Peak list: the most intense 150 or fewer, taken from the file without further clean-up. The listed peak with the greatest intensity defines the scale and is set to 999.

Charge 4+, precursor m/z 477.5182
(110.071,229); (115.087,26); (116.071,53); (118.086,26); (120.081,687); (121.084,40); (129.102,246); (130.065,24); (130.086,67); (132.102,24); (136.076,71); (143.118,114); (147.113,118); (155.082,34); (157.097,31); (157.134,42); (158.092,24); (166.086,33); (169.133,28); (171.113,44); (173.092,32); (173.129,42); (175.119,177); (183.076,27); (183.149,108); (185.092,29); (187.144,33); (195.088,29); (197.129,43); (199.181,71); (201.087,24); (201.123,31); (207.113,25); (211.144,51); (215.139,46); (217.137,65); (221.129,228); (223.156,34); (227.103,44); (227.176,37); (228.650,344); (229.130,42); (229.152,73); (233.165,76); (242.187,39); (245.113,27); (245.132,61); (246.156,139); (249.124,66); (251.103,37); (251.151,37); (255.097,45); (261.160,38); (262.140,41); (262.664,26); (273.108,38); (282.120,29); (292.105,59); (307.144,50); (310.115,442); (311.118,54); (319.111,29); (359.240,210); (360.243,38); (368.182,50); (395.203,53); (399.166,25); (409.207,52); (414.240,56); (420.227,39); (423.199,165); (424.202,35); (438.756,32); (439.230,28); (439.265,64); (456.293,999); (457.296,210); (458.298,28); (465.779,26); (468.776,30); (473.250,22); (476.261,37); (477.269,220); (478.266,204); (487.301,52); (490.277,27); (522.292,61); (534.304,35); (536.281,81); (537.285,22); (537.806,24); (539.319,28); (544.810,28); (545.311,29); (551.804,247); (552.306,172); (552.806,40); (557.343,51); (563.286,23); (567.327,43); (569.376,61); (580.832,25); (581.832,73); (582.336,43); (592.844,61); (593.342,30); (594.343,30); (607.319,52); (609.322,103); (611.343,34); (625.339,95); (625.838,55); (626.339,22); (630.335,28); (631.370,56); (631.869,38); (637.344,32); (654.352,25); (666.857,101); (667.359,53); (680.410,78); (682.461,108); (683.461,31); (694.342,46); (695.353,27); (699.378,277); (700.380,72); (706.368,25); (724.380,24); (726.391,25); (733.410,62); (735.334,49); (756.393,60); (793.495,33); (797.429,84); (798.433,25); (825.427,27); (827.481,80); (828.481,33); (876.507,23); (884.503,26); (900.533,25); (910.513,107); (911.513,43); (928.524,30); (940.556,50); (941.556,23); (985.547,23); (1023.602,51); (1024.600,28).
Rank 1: N[Deamidated]GHILALRPEFTTPIAR
ID confidence: near certain
Close rivals: none
PTMs: deamidation on N1
Elemental formula: C86H139N25O24
Cleavages seen: 12 of 16
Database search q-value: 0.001
Protein: ATP phosphoribosyltransferase regulatory subunit (hisZ, A0A857DJK5)
Species: Dehalobacter restrictus
Stretches of unproven order: N1-H3, L7-R8, P9-E10
Fragment assignments:
Imm-H: 110.071
Imm-F: 120.081
Imm-F isotope: 121.084
y(1)-NH3: 158.092
y(1): 175.119
internal-PI-CO: 183.149
internal-GH: 195.088
internal-IL-CO: 199.181
internal-PI: 211.144
internal-FT-CO: 221.129
internal-HI-CO: 223.156
internal-PE: 227.103
internal-IL: 227.176
y(4)^2+: 228.650
y(2)-NH3: 229.130
y(4)^2+ isotope: 229.152
y(2): 246.156
internal-FT: 249.124
internal-HI: 251.151
a(3): 282.120
b(3)-H2O: 292.105
b(3): 310.115
b(3) isotope: 311.118
y(3): 359.240
y(3) isotope: 360.243
a(4): 395.203
b(4): 423.199
b(4) isotope: 424.202
b(8)^2+: 438.756
y(4)-NH3: 439.265
y(4): 456.293
y(4) isotope: 457.296
y(4) 2nd isotope: 458.298
b(5): 536.281
b(5) isotope: 537.285
b(10)^2+: 551.804
b(10)^2+ isotope: 552.306
b(10)^2+ 2nd isotope: 552.806
y(5): 557.343
b(6): 607.319
b(11)^2+: 625.339
b(11)^2+ isotope: 625.838
b(11)^2+ 2nd isotope: 626.339
b(12)-H2O^2+: 666.857
b(12)-H2O^2+ isotope: 667.359
b(13)^2+: 726.391
b(8): 876.507

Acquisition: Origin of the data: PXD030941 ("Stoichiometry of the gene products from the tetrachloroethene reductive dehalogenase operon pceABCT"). Material from Dehalobacter restrictus was analysed. Cell-free extracts and soluble and membrane fractions from cultures grown on H2 with tetrachloroethene were analysed by discovery shotgun proteomics. These runs guided peptide selection for a targeted, heavy-peptide quantification. Digestion of the proteins employed trypsin. Instrument = Orbitrap Exploris 480; fragmentation = HCD.